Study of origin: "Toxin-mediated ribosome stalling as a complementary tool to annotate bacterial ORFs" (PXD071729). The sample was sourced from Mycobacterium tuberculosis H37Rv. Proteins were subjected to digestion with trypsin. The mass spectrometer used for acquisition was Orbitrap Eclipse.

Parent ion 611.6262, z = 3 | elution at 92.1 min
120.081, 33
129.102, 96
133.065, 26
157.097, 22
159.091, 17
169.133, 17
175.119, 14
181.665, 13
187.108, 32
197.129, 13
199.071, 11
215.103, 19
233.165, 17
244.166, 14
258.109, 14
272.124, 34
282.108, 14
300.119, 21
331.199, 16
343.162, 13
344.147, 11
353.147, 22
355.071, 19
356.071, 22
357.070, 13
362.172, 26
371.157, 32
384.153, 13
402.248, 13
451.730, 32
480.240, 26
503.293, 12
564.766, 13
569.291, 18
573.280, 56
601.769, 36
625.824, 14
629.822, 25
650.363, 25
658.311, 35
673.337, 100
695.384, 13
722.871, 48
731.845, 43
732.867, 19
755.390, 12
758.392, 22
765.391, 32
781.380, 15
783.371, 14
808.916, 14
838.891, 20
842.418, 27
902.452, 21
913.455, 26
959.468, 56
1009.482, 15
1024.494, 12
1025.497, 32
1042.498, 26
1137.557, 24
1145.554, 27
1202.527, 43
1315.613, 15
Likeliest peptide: GVDVFLC[+57.0215]EASWTHSPK 0.99
PTMs: carbamidomethylation on C7
Elemental formula: C82H121N21O25S
Backbone bonds with an ion: 11 of 15
Measured neutral mass: 1831.857 Da
Order taken from the database: G1-V2, W11-H13, P15-K16
Fragment ions: imm F 120.081 | a2 129.102 | b2 157.097 | imm W 159.091 | y2 244.166 | b3 272.124 | y3 331.199 | internal DVF 362.172 | y10^2+ 601.769 | y11^2+ 658.311 | y12^2+ 731.845 | y6 755.390 | y13^2+ 781.380 | y14^2+ 838.891 | y7 842.418 | y8 913.455 | y9-H2O 1024.494 | y9 1042.498 | y10 1202.527 | y11 1315.613
Looks chimeric with: ESTAVSLWGHDFTVGAR (3+), giving y1 175.119 | y4 402.248 | y5 503.293 | y6 650.363 | y7 765.391 | y8 902.452 | y9 959.468 | y10 1145.554